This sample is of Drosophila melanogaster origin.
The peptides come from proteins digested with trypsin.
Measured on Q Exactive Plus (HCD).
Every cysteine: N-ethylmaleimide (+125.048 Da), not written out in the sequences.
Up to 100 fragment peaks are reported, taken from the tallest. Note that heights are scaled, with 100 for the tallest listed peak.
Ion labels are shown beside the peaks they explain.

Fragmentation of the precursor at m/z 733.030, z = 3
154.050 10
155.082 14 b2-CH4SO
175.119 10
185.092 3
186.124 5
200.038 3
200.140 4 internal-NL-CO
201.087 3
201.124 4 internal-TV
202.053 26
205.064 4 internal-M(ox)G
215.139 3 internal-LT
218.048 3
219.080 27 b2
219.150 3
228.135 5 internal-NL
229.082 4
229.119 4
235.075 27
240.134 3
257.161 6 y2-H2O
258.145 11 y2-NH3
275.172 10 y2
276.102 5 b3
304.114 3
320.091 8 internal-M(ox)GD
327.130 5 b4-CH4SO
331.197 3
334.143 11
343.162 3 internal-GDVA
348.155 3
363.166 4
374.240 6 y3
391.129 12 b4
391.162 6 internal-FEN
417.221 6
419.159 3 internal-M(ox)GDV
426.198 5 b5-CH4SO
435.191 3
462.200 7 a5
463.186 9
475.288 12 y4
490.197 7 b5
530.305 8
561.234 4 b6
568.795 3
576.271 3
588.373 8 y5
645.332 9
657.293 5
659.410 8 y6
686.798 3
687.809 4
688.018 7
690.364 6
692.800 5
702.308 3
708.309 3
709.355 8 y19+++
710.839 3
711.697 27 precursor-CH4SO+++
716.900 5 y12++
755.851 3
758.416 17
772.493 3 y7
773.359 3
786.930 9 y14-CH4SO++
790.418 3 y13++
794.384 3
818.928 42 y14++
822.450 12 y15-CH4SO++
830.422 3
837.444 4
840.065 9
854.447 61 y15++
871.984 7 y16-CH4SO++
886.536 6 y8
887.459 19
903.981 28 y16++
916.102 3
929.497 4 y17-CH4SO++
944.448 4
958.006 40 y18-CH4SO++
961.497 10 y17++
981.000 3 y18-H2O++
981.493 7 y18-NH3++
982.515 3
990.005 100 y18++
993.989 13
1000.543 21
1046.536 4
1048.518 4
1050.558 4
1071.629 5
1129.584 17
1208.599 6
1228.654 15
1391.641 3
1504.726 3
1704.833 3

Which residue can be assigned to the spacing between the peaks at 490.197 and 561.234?
The difference is 71.037, which corresponds to alanine (A), residue mass 71.037.

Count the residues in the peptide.
Residues: 20.

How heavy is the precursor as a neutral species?
Multiplying (m/z − 1.00728) by 3 gives a neutral mass of 2196.068 Da.

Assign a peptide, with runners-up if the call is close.
1. AM(ox)GDVAGM(ox)NRFENLALTVQK, probability 99%
Probably mixed in: SM(ox)VELELDINQR, 2+, precursor 731.86. Ions: 175.119 y1, 235.075 b2, 334.143 b3, 417.221 y3, 463.186 b4, 530.305 y4, 576.271 b5, 645.332 y5, 758.416 y6, 887.459 y7, 1000.543 y8, 1129.584 y9, 1228.654 y10